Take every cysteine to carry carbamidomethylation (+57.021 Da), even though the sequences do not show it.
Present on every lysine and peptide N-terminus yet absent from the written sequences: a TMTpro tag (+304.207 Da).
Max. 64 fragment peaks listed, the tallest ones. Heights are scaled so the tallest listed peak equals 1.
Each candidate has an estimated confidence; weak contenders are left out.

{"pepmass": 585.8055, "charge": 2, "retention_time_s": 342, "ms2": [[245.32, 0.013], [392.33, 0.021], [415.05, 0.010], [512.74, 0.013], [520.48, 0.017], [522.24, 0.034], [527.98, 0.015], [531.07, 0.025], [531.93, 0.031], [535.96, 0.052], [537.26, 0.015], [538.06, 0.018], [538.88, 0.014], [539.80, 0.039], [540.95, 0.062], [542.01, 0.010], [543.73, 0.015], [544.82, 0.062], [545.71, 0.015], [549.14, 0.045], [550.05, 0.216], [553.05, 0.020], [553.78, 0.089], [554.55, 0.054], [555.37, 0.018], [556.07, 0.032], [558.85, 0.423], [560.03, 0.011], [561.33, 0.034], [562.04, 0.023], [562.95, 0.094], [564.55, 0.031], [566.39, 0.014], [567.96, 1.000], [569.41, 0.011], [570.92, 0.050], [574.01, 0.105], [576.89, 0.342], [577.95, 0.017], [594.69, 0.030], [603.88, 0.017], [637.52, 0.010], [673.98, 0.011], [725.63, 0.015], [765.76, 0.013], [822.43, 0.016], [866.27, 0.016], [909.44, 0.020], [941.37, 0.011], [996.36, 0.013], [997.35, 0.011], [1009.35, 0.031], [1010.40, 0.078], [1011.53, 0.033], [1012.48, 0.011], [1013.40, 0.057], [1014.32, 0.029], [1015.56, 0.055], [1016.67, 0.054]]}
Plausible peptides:
1. SASSQGSSR, firm, 98%
Formula: C39[13C]7H80N14[15N]2O19; Theoretical neutral mass: 1169.5961 Da; Share of listed intensity explained: 17%; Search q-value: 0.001; Source protein: Unconventional myosin-X (MYO10, Q9HD67); Protein positions: 2050-2058; Order not fixed by the main ion series: A2-S3, S4-R9
Annotation: 576.89 p-H2O^2+; 550.05 b3; 522.24 a3; 392.33 b1

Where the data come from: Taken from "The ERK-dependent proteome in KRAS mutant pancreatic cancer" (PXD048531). The sample is from Homo sapiens. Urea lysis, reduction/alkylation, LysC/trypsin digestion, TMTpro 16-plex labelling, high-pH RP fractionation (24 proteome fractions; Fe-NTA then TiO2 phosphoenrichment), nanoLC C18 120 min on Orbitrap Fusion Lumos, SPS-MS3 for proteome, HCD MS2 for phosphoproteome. Sample conditions: material: cultured cells; health: pancreatic ductal adenocarcinoma (KRAS mutant); extract: total peptides (global proteome); multiplexed conditions: SCH772984 1 uM vs vehicle (DMSO), 1 h and 24 h; fraction: 8. Digestion of the proteins employed trypsin. These are CID spectra acquired on Orbitrap Fusion Lumos. Low-resolution MS/MS; allow 0.5 m/z on fragment masses.